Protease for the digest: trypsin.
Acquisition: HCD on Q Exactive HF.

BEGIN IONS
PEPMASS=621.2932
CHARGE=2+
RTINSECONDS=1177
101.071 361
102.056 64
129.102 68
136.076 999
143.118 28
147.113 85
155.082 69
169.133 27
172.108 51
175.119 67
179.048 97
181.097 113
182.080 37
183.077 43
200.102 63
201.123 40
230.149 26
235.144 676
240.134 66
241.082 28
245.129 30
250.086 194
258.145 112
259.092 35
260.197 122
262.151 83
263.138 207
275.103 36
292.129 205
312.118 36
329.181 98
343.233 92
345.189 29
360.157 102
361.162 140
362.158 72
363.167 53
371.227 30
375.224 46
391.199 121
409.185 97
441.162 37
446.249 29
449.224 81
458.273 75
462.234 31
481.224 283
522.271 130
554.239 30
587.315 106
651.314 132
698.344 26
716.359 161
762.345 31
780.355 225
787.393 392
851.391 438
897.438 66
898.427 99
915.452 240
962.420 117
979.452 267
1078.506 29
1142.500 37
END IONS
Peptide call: VYQAEELM(ox)SR
Estimated probability: 0.99
Explained intensity: 72%
Backbone bonds with an ion: 8 of 9
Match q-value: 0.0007
Observed mass: 1240.572 Da
Fragment annotation:
175.119: y1+
262.151: y2+
409.185: y3+
522.271: y4+
651.314: y5+
780.355: y6+
851.391: y7+
979.452: y8+
263.138: b2+
391.199: b3+
462.234: b4+
345.189: y3-CH4SO+
458.273: y4-CH4SO+
587.315: y5-CH4SO+
716.359: y6-CH4SO+
762.345: y6-H2O+
787.393: y7-CH4SO+
915.452: y8-CH4SO+
481.224: y8-H2O++
245.129: b2-H2O+
962.420: b8-H2O+
235.144: a2+
172.108: QA-CO internal
200.102: QA internal
241.082: EE-H2O internal
259.092: EE internal
292.129: YQ internal
363.167: YQA internal
101.071: imm(Q)
102.056: imm(E)
136.076: imm(Y)